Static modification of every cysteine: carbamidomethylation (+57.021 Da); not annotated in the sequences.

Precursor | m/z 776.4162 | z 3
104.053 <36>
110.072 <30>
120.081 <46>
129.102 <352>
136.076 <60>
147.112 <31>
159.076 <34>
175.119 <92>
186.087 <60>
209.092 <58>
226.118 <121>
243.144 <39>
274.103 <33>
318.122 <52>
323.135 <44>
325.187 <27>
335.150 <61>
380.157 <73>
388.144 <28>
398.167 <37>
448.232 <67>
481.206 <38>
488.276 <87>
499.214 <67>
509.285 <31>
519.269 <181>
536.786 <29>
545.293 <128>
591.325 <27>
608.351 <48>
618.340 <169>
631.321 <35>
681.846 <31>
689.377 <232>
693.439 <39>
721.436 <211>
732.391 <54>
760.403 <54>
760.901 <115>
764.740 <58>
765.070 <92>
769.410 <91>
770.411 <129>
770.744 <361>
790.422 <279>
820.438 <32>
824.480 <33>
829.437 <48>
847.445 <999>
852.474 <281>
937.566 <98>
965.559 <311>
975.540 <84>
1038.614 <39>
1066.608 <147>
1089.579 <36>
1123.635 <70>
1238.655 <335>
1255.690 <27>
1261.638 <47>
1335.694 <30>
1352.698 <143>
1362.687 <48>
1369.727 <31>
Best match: [Gln->pyro-Glu]-QAGIRVIMITGDNKGTAVAICR
P(correct): 99%
PTMs: cyclisation to pyroglutamate on the N-terminus; Chemical formula: C98H171N31O30S2; Calculated monoisotopic mass: 2326.2250 Da; Precursor mass error: +0.8 ppm; Bond coverage: 17 of 21; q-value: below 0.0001; Protein match: Sarcoplasmic/endoplasmic reticulum calcium ATPase 2 (Atp2a2, O55143); Location: 615-636; Species: Mus musculus; Measured neutral mass: 2326.227 Da
Peak annotations: 104.053 -> Imm-M, 159.076 -> internal TG, 175.119 -> y1, 243.144 -> internal NK, 274.103 -> internal TGD, 318.122 -> y2-NH3, 335.150 -> y2, 388.144 -> internal TGDN, 448.232 -> y3, 488.276 -> y9^2, 509.285 -> b5, 519.269 -> y4, 536.786 -> y10-NH3^2, 545.293 -> y10^2, 591.325 -> b6-NH3, 608.351 -> b6, 618.340 -> y5, 631.321 -> y12^2, 681.846 -> y13^2, 689.377 -> y6, 693.439 -> a7, 721.436 -> b7, 732.391 -> b14-NH3^2, 760.403 -> b15-H2O^2, 760.901 -> b15-NH3^2, 769.410 -> b15^2, 770.411 -> parent-H2O^3, 770.744 -> parent-NH3^3, 790.422 -> y7, 824.480 -> a8, 829.437 -> y8-H2O, 847.445 -> y8, 852.474 -> b8, 937.566 -> a9, 965.559 -> b9, 975.540 -> y9, 1038.614 -> a10, 1066.608 -> b10, 1089.579 -> y10, 1123.635 -> b11, 1238.655 -> b12, 1261.638 -> y12, 1352.698 -> b13, 1362.687 -> y13

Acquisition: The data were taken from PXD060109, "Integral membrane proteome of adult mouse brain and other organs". Species: Mus musculus. Sample details: genotype: wild type; material: heart; extract: integral membrane fraction (carbonate-extracted); time: adult. The digest was prepared with trypsin.